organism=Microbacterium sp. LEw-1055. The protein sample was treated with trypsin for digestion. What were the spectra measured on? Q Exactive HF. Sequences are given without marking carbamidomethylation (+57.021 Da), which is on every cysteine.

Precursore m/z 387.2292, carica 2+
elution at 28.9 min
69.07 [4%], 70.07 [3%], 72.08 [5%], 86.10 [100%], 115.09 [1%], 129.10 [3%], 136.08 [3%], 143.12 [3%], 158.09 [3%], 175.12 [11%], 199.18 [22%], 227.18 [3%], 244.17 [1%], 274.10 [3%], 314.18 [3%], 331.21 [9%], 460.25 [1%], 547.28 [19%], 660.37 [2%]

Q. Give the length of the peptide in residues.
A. Length: 7 residues.

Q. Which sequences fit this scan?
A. ILSEGVR
ID confidence: 0.99

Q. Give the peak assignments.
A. 72.08 = imm(V), 86.10 = imm(L/I), 158.09 = y1-NH3+, 175.12 = y1+, 199.18 = a2+, 227.18 = b2+, 274.10 = internal SEG, 314.18 = y3-NH3+, 331.21 = y3+, 460.25 = y4+, 547.28 = y5+, 660.37 = y6+

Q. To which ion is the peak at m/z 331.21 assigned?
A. That peak, m/z 331.21, is y3+: the last 3 residues (GVR), charge 1+.

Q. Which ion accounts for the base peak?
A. m/z 86.10 is imm(L/I): the immonium ion of leucine or isoleucine.